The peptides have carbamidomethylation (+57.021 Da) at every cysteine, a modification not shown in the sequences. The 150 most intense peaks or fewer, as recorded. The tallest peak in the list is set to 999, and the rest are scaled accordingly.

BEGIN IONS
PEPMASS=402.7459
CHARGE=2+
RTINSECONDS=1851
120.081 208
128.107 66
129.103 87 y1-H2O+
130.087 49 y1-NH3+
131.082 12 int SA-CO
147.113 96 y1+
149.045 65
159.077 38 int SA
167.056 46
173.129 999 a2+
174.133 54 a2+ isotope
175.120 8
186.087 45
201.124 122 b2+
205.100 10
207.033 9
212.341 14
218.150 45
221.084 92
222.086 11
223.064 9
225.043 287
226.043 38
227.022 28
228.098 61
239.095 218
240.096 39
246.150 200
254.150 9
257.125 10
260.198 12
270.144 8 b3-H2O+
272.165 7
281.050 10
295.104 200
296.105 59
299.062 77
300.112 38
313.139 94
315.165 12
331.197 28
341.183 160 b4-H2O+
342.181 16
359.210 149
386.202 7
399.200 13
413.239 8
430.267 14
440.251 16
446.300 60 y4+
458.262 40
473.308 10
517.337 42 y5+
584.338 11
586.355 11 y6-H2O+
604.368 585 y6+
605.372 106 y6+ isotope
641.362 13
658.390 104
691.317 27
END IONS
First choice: SISASLVK (95%)
Modified residues: none | Precursor mass error: +2.5 ppm | Bond coverage: 4 of 7 | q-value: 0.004 | Species: Brucella abortus | Order not fixed by the main ion series: S1-I2, S5-V7

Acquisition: Sample source (organism): Brucella abortus. Sample details: strain: 104-M; material: cells. Proteolysis: trypsin. The mass spectrometer was Q Exactive.